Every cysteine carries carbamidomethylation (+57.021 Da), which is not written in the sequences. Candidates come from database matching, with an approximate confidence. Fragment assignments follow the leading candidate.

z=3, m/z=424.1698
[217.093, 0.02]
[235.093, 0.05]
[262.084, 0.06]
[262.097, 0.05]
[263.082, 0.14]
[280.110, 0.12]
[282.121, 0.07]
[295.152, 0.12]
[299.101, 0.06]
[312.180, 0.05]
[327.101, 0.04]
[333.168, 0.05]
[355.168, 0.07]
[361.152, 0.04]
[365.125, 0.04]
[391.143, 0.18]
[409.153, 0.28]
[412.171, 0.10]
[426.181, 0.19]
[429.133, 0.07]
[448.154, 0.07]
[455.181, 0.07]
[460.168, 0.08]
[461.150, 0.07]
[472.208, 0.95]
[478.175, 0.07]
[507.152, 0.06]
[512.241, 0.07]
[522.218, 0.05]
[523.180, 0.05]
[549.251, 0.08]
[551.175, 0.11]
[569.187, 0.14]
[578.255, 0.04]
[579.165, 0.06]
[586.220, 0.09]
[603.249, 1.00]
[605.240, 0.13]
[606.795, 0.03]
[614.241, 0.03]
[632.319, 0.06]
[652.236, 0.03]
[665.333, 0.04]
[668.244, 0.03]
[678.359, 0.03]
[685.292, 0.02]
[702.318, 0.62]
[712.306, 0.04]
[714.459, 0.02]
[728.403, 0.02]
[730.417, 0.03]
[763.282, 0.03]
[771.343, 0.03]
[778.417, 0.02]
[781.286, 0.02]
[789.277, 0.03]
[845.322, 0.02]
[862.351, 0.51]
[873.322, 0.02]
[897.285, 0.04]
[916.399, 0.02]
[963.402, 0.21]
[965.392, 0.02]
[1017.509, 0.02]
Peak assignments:
ion	m/z
y_4	603.249
y_3	472.208
y_5	702.318
y_6	862.351
b_3	409.153
y_7	963.402
b_3-H2O	391.143
b_4	569.187
a_2	280.110
y_2-NH3	295.152
b_4-H2O	551.175
y_4-NH3	586.220
y_3-NH3	455.181
int TC	262.084
y_2	312.180
int TCV	361.152
b_5	668.244
y_5-NH3	685.292
y_6-NH3	845.322
b_6-H2O	781.286
Putative peptide: CFTCVMCHR
Probability correct: 99%
Modified residues: only the fixed ones
Elemental formula: C50H79N17O14S4
Monoisotopic mass: 1269.4875 Da
Precursor error: +0.0 ppm
Matched intensity: 67%
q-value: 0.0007
Source protein: Lipoma-preferred partner (LPP, Q93052)
Residues: 499-507
Organism: Homo sapiens
Observed mass: 1269.488 Da

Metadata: The origin of the sample is Homo sapiens. The peptides result from digestion with trypsin. Instrument of acquisition: timsTOF Pro. Note that fragments of known charge are reported as if singly charged.